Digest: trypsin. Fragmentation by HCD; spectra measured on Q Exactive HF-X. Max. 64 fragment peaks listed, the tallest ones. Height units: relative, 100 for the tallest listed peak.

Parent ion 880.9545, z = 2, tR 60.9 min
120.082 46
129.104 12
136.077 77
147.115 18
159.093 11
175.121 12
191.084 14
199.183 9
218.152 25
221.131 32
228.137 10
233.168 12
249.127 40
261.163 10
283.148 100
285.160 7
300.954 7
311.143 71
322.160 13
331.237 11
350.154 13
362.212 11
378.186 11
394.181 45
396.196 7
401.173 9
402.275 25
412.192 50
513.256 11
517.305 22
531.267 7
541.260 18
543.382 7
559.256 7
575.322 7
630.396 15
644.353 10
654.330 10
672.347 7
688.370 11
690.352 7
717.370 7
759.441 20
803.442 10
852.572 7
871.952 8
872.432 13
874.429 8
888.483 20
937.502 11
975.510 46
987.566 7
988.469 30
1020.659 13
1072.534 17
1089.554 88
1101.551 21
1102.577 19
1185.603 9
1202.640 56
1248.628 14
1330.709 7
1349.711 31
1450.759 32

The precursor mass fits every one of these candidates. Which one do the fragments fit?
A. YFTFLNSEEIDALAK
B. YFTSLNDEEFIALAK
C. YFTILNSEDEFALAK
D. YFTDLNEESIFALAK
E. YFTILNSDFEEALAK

Selected: A, YFTFLNSEEIDALAK. The b and y ion matches total 15 for A, 8 for B, 8 for C, 8 for D and 8 for E.

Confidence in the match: 99%
Peak assignments:
147.115,y1
218.152,y2
331.237,y3
402.275,y4
517.305,y5
759.441,y7
888.483,y8
975.510,y9
1089.554,y10
1202.640,y11
1349.711,y12
1450.759,y13
311.143,b2
412.192,b3
559.256,b4
672.347,b5
129.104,y1-18
1072.534,y10-17
1185.603,y11-17
717.370,y13-17^2
394.181,b3-18
654.330,b5-18
283.148,a2
531.267,a4
644.353,a5
871.952,precursor-18^2
872.432,precursor-17^2
221.131,internal FT-28
228.137,internal LN
233.168,internal FL-28
249.127,internal FT
261.163,internal FL
362.212,internal TFL
378.186,internal FTF-18
396.196,internal FTF
120.082,immonium F
136.077,immonium Y